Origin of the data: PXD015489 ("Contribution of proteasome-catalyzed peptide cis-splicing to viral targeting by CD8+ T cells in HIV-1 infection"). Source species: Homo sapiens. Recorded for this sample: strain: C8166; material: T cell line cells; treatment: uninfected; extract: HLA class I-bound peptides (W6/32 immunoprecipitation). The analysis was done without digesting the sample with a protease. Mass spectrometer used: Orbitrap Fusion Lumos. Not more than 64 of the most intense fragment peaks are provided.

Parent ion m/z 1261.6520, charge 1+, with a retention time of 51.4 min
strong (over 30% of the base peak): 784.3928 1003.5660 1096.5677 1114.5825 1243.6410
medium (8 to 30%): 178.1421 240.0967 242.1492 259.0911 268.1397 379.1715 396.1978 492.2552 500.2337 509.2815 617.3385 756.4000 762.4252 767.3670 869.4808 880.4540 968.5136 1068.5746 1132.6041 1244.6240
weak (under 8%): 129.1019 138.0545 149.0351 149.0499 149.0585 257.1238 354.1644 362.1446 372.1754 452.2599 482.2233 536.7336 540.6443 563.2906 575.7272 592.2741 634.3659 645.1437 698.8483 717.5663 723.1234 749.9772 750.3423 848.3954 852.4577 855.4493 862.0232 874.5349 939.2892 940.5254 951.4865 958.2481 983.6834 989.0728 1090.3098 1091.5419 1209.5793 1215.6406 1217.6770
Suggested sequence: EEIQQRLAQF
Match probability: 0.99
Mods: none
Chemical formula: C55H88N16O18
Calculated monoisotopic mass: 1260.6463 Da
Explained intensity: 50%
Taxon: Homo sapiens
Observed mass: 1260.645 Da
Peak assignments: 634.3659 is y5, 762.4252 is y6, 1003.5660 is y8, 1132.6041 is y9, 259.0911 is b2, 372.1754 is b3, 500.2337 is b4, 784.3928 is b6, 968.5136 is b8, 1096.5677 is b9, 617.3385 is y5-NH3, 767.3670 is b6-NH3, 880.4540 is b7-NH3, 951.4865 is b8-NH3, 756.4000 is a6, 1068.5746 is a9, 1243.6410 is parent-H2O, 1244.6240 is parent-NH3, 242.1492 is internal-IQ, 257.1238 is internal-QQ